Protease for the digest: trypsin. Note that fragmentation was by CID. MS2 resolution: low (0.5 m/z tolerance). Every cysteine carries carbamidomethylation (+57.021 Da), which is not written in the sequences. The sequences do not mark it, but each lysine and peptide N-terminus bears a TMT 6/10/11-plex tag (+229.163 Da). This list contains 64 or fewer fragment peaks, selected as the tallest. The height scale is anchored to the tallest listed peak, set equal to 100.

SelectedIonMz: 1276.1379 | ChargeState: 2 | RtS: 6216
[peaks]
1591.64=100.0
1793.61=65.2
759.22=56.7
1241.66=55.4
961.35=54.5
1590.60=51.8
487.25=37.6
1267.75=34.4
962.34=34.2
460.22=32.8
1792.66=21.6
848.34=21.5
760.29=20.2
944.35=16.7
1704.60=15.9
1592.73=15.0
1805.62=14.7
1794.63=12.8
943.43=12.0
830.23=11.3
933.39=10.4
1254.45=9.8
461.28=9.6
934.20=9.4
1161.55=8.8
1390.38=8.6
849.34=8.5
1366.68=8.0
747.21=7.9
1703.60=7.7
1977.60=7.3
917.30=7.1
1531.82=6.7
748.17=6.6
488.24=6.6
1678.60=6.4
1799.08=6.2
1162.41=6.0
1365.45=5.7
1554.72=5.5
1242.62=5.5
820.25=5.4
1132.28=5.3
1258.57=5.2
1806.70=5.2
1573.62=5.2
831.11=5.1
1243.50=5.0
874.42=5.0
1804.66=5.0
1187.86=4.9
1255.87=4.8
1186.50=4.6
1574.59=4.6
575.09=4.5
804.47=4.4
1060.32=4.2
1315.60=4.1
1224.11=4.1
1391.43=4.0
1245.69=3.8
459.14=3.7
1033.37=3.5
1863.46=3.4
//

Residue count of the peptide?
A total of 20 residues.

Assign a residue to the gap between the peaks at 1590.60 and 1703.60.
Measured gap 113.00 versus residue mass 113.08: a match to leucine or isoleucine (L/I).

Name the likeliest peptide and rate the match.
QEPYTLPQGFTWDALDLGDR
Certainty: secure, 99%

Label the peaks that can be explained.
y4	460.22
y5 +D	575.09
y7 +AL	759.22
y8 +D	874.42
y9 +W	1060.32
y10 +T	1161.55
y12 +GF	1365.45
y14 +PQ	1590.60
y15 +L	1703.60
y16 +T	1804.66
b2 +QE	487.25
b5 +PYT	848.34
b6 +L	961.35
b8 +PQ	1186.50
b10 +GF	1390.38
b13 +TWD	1792.66
y14-NH3	1573.62
b5-H2O	830.23
b6-H2O	943.43
b6-NH3	944.35
a2	459.14
a5	820.25
a6	933.39
y4 M+1	461.28
b2 M+1	488.24
y7 M+1	760.29
b5-H2O M+1	831.11
b5 M+1	849.34
b6 M+1	962.34
y10 M+1	1162.41
b10 M+1	1391.43
y14-NH3 M+1	1574.59

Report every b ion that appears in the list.
b2, b5, b6, b8, b10 and b13.